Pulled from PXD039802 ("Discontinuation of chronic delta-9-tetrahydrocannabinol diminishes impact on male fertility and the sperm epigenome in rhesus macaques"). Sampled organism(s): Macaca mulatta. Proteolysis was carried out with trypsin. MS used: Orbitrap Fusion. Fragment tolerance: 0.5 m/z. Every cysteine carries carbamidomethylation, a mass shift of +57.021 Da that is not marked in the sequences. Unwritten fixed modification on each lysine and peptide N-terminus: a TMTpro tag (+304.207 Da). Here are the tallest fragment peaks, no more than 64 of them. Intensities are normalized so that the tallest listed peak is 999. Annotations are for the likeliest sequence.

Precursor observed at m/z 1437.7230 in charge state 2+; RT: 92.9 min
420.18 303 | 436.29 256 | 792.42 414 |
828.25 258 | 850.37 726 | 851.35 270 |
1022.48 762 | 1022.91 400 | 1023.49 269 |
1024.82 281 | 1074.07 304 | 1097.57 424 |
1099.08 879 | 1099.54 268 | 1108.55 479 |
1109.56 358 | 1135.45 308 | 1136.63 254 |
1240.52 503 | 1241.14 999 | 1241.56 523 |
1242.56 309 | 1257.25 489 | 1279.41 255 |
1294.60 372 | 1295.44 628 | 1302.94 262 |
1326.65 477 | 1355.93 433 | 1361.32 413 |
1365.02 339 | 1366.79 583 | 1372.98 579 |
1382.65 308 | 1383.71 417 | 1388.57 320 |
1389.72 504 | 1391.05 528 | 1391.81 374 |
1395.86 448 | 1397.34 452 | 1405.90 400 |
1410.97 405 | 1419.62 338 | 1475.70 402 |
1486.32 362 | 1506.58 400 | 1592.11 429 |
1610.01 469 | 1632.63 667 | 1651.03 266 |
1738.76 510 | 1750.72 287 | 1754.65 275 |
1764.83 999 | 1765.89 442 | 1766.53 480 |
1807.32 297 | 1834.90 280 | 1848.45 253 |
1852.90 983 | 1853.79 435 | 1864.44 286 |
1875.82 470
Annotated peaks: 420.18: b_1; 436.29: y_3; 850.37: y_7; 851.35: y_7 M+1; 1022.48: y_9; 1279.41: y_12; 1366.79: y_13; 1395.86: b_10; 1750.72: y_17; 1834.90: b_15-H2O; 1852.90: b_15; 1853.79: b_15 M+1
What it could be:
1. DIQM(+15.99)TQSPSSLSASVGDTVTITCR, probability 0.80
2. DIQMTQSP(+15.99)SSLSASVGDTVTITCR, probability 0.05
Localization is not certain.
Neutral mass: 2873.431 Da